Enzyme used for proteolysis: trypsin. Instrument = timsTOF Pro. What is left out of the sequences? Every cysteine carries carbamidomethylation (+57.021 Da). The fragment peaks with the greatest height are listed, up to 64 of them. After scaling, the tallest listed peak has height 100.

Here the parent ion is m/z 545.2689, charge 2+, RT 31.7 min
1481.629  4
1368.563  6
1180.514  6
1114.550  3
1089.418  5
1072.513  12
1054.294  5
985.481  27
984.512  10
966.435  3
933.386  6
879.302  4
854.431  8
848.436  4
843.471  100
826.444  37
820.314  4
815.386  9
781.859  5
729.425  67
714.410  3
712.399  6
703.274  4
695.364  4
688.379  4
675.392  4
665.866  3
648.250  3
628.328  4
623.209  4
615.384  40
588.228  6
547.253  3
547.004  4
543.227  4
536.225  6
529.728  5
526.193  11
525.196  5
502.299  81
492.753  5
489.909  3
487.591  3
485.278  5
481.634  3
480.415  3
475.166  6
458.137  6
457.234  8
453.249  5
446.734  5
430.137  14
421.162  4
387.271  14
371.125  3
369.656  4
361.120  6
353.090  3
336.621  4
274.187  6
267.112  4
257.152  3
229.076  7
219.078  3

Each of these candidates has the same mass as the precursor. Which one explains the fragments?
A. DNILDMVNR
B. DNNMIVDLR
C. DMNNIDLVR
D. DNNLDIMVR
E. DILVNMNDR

C, that is, DMNNIDLVR.

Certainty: very strong
Fragment ions: 219.078 [a2]; 274.187 [y2]; 361.120 [b3]; 387.271 [y3]; 458.137 [b4-NH3]; 475.166 [b4]; 485.278 [y4-NH3]; 502.299 [y4]; 615.384 [y5]; 703.274 [b6]; 712.399 [y6-NH3]; 729.425 [y6]; 826.444 [y7-NH3]; 843.471 [y7]